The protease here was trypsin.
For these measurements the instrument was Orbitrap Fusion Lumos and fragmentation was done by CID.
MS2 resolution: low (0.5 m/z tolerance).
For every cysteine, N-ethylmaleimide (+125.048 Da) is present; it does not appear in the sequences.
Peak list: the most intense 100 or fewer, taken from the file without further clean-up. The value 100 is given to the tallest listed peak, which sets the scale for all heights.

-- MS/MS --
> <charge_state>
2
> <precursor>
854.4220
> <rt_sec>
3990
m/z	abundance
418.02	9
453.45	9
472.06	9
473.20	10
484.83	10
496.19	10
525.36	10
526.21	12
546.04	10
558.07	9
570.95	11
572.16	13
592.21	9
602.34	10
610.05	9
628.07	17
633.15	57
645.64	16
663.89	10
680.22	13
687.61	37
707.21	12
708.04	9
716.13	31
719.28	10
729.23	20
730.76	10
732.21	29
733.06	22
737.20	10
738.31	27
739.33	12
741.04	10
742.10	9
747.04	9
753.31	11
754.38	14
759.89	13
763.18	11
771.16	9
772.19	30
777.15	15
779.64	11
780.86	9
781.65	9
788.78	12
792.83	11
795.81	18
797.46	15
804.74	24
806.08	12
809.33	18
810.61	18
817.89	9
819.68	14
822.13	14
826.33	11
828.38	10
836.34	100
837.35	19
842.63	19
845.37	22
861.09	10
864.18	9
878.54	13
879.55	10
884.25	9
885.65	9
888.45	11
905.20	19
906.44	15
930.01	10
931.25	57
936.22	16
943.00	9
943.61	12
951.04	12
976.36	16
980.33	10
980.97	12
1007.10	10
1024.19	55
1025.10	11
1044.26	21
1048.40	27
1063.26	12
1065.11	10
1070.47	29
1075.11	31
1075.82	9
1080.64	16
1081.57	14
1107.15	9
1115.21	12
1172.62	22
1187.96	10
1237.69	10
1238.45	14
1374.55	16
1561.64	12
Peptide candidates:
- FEMQQLAQVSQEAAK (0.99)
Mods: none | Theoretical neutral mass: 1706.8298 Da | Precursor error: -0.2 ppm | Explained intensity: 21% | Bonds covered: 9 of 14 | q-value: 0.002
Assigned peaks: y4+ = 418.02 | y5+ = 546.04 | y6+ = 633.15 | y13++ = 716.13 | y7+ = 732.21 | b6+ = 777.15 | parent-H2O++ = 845.37 | y9+ = 931.25 | b8+ = 976.36 | y10+ = 1044.26 | b9+ = 1075.11 | y11+ = 1172.62 | b14+ = 1561.64